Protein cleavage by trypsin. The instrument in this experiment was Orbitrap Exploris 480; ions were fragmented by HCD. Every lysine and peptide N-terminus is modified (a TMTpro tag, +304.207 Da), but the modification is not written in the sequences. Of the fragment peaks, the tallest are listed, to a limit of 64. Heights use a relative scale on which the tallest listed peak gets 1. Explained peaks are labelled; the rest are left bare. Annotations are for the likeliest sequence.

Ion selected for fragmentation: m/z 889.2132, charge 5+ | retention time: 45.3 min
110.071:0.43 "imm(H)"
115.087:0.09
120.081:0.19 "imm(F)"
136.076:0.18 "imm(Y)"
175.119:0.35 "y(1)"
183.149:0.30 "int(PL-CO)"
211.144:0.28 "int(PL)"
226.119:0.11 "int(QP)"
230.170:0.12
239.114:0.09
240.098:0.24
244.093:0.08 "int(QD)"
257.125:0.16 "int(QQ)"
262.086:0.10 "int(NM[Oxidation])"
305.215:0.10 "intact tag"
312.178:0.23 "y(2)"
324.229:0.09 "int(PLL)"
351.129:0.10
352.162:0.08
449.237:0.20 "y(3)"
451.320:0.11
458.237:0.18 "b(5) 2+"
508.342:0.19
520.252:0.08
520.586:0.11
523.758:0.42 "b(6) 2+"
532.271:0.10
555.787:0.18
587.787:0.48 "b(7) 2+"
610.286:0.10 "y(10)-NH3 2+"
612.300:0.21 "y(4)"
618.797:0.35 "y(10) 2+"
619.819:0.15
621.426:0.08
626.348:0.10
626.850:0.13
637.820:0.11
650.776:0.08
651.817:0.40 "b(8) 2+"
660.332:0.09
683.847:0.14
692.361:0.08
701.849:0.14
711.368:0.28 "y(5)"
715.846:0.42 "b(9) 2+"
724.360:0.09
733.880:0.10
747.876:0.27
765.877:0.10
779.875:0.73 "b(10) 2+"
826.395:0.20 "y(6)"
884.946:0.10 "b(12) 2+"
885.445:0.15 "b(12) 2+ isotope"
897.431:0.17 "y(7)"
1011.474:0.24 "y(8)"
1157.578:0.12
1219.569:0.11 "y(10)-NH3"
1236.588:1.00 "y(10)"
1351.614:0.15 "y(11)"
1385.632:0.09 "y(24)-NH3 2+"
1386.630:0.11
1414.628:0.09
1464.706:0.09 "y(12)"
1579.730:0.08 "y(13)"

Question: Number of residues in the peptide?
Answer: A total of 35 residues.

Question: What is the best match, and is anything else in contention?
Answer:
* RGSM[Oxidation]YMQQQQPLLSTQDFNM[Oxidation]AADIDPQNADVYHHR | very likely, 95%